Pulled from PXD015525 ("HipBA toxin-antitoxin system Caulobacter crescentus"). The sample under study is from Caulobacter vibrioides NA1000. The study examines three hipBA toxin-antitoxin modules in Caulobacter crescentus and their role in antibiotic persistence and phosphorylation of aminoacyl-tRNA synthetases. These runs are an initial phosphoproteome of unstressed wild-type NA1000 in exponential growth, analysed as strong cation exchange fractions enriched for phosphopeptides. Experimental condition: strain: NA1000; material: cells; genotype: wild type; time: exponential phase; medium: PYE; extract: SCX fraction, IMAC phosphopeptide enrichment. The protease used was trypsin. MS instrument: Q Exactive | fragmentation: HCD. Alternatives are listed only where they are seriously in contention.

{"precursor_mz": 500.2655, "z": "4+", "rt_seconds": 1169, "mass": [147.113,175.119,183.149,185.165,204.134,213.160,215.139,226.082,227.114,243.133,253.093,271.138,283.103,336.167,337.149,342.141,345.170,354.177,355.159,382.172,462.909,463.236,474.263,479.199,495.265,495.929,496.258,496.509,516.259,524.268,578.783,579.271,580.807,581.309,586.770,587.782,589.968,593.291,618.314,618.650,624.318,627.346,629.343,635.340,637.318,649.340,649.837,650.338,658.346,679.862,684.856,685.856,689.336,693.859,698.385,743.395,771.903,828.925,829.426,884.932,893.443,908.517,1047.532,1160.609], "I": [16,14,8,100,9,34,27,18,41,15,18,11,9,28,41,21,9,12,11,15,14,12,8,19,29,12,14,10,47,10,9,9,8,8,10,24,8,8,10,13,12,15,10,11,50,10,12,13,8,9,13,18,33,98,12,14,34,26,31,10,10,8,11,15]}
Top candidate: VLENGVLVEREAPLHDHA (99%)
Organism: Caulobacter vibrioides
Order taken from the database: V1-L2, E9-A12, P13-L14, H17-A18
Annotation:
m/z 227.114: y2 +HA
m/z 342.141: y3 +D
m/z 479.199: y4 +H
m/z 689.336: y6 +PL
m/z 345.170: y6²⁺
m/z 587.782: y10²⁺
m/z 637.318: y11²⁺ +V
m/z 693.859: y12²⁺ +L
m/z 462.909: y12³⁺
m/z 743.395: y13²⁺ +V
m/z 495.929: y13³⁺
m/z 771.903: y14²⁺ +G
m/z 828.925: y15²⁺ +N
m/z 893.443: y16²⁺ +E
m/z 213.160: b2 +VL
m/z 336.167: y6-H2O²⁺
m/z 578.783: y10-H2O²⁺
m/z 579.271: y10-NH3²⁺
m/z 684.856: y12-H2O²⁺
m/z 884.932: y16-NH3²⁺
m/z 185.165: a2
m/z 215.139: int. LE-CO
m/z 243.133: int. LE
m/z 253.093: int. HD
m/z 271.138: int. NGV
m/z 496.258: y13³⁺+i
m/z 829.426: y15²⁺+i